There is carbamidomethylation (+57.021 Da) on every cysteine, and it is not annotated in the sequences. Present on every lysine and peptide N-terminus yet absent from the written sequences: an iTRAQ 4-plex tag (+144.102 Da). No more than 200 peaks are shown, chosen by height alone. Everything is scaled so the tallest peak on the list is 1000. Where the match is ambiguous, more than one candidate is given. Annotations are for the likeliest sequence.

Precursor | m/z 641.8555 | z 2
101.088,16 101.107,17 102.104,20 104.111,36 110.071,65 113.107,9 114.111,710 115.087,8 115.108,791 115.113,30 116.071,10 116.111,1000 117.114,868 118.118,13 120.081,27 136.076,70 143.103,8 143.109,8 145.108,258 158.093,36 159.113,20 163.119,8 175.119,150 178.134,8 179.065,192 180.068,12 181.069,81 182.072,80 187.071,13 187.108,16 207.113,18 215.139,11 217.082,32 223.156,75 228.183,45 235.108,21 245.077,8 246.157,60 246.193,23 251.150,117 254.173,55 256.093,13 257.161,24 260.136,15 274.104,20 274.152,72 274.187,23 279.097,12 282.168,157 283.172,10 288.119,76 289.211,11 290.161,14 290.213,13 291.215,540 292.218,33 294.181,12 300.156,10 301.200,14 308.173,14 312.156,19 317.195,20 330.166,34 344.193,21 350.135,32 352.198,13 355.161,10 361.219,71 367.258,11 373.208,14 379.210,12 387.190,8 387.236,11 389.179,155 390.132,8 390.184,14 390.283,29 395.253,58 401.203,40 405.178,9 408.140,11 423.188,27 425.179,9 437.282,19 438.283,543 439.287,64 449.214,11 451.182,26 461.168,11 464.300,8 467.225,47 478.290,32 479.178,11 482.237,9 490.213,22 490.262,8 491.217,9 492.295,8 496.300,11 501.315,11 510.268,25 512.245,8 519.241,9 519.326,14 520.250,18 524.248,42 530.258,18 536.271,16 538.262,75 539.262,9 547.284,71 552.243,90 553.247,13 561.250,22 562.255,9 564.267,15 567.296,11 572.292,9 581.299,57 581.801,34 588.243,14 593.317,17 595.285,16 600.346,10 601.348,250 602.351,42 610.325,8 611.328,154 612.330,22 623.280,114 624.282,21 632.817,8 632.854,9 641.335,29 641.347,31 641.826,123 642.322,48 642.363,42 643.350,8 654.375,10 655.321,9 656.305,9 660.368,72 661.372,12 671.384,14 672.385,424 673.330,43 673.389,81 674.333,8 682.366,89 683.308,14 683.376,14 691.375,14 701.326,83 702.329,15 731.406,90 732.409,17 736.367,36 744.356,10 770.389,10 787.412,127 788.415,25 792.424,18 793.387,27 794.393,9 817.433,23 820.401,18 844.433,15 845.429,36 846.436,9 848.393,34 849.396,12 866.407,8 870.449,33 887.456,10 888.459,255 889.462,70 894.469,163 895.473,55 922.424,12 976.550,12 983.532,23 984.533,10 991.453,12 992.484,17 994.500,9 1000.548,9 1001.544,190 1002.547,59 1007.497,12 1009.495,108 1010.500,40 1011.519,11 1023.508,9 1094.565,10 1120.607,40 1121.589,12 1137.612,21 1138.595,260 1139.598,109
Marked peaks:
m/z 291.215: y1 +K
m/z 438.283: y2 +F
m/z 601.348: y3 +Y
m/z 672.385: y4 +A
m/z 787.412: y5 +D
m/z 888.459: y6 +T
m/z 1001.544: y7 +L
m/z 282.168: b1 +H
m/z 395.253: b2 +L
m/z 496.300: b3 +T
m/z 611.328: b4 +D
m/z 682.366: b5 +A
m/z 845.429: b6 +Y
m/z 274.187: y1-NH3
m/z 654.375: y4-H2O
m/z 770.389: y5-NH3
m/z 870.449: y6-H2O
m/z 983.532: y7-H2O
m/z 478.290: b3-H2O
m/z 593.317: b4-H2O
m/z 254.173: a1
m/z 367.258: a2
m/z 817.433: a6
m/z 632.854: p-H2O²⁺
m/z 187.071: DA internal
m/z 207.113: AY-CO internal
m/z 215.139: LT internal
m/z 217.082: TD internal
m/z 235.108: AY internal
m/z 288.119: TDA internal
m/z 312.156: LTD-H2O internal
m/z 330.166: LTD internal
m/z 350.135: DAY internal
m/z 401.203: LTDA internal
m/z 451.182: TDAY internal
m/z 110.071: imm. H
m/z 120.081: imm. F
m/z 136.076: imm. Y
m/z 145.108: cleaved tag
m/z 114.111: reporter ion
m/z 115.108: reporter ion
m/z 115.113: reporter ion
m/z 116.111: reporter ion
m/z 117.114: reporter ion
m/z 118.118: reporter ion isotope
m/z 283.172: b1 isotope
m/z 292.218: y1 isotope
m/z 439.287: y2 isotope
m/z 602.351: y3 isotope
m/z 612.330: b4 isotope
m/z 673.389: y4 isotope
m/z 788.415: y5 isotope
m/z 846.436: b6 isotope
m/z 889.462: y6 isotope
m/z 984.533: y7-H2O isotope
m/z 1002.547: y7 isotope
Ranked matches:
* HLTDAYFK: 99%
Modified residues: only the fixed ones
Cleavages seen: 7 of 7
Organism: Mus musculus
Order not shown by the fragments: none

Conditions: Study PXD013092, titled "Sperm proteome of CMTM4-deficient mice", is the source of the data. The sample was prepared from Mus musculus. Enzyme used for proteolysis: trypsin. Recorded on Q Exactive.